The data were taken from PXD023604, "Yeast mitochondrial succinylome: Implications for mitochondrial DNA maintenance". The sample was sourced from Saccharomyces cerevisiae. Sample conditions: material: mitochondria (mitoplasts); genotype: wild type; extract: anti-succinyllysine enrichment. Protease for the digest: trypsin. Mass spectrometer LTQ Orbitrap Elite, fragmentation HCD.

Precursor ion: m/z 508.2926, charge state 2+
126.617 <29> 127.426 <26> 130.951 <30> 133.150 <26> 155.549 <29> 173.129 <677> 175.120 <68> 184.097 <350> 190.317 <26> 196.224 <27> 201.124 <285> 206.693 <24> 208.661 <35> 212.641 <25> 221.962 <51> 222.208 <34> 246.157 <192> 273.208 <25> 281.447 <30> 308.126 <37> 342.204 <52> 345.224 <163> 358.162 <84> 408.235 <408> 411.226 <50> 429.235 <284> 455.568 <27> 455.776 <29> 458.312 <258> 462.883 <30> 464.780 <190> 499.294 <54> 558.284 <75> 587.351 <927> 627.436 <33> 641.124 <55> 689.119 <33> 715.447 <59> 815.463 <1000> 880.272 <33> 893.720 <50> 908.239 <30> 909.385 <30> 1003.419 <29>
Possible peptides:
- SLK(+100.02)ELVAR, 90%
Elemental formula: C44H78N12O15 | Theoretical neutral mass: 1014.5710 Da | Matched intensity: 80% | Bond coverage: 7 of 7 | Protein match: Import motor subunit, mitochondrial (SSC1, P0CS90) | Residues: 594-601 | Species: Saccharomyces cerevisiae | Precursor neutral mass: 1014.571 Da
What each peak is: 173.129 a2 | 175.120 y1 | 201.124 b2 | 246.157 y2 | 342.204 internal LK(+100.02) | 345.224 y3 | 358.162 internal K(+100.02)E | 408.235 y6^2 | 411.226 b3-H2O | 429.235 b3 | 455.776 y7-H2O^2 | 458.312 y4 | 464.780 y7^2 | 499.294 precursor-H2O^2 | 558.284 b4 | 587.351 y5 | 815.463 y6